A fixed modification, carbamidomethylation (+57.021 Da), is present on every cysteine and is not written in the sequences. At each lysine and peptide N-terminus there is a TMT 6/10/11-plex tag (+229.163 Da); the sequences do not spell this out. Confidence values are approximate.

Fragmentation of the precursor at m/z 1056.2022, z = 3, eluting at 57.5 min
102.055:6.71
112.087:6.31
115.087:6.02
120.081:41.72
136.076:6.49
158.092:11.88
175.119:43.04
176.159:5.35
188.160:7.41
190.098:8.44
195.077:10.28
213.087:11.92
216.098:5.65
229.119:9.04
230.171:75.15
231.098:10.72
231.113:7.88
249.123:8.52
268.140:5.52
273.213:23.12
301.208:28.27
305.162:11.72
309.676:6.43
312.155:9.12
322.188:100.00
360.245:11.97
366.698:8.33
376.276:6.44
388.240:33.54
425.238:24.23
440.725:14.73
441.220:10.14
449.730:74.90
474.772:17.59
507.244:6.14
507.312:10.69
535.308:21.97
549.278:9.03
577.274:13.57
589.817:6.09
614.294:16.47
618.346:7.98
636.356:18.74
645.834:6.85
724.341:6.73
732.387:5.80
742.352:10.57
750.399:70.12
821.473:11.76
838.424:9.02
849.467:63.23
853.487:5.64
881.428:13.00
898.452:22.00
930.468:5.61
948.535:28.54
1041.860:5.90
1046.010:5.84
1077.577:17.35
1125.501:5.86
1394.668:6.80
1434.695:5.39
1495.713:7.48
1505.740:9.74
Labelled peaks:
ion	m/z
Imm-E	102.055
Imm-R-NH3	112.087
Imm-F	120.081
Imm-Y	136.076
y1-NH3	158.092
y1	175.119
internal-ET-H2O	213.087
internal-TN	216.098
internal-VE	229.119
cleaved tag	230.171
internal-ET	231.098
internal-FT-H2O	231.113
internal-FT	249.123
a1	273.213
b1	301.208
y2-NH3	305.162
y2	322.188
a2	360.245
b2	388.240
y6-H2O^2	440.725
y6-NH3^2	441.220
y6^2	449.730
y7^2	507.244
a3	507.312
b3	535.308
internal-QRYE	577.274
y4	614.294
b4-H2O	618.346
b4	636.356
b5-H2O	732.387
b5	750.399
a6	821.473
b6	849.467
y6-NH3	881.428
y6	898.452
y15^2	930.468
b7	948.535
b8	1077.577
y8-NH3	1125.501
y11-NH3	1394.668
y12-NH3	1495.713
Interpretation: ASFTNVVETEFTVTGLVEDQRYEFR [very high]
Modified residues: only the fixed ones
Formula: C139[13C]4H217N34[15N]O46
Calculated monoisotopic mass: 3165.5821 Da
Intensity explained: 82%
Bonds covered: 14 of 24
Protein: Titin (Ttn, A2ASS6)
Residues: 26441-26465
Organism: Mus musculus
Stretches of unproven order: T9-E10, F11-E18, Q20-R21, Y22-E23

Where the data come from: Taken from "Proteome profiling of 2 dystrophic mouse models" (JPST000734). Sample source (organism): Mus musculus. The proteins had been digested by trypsin. MS instrument: Q Exactive | fragmentation: HCD.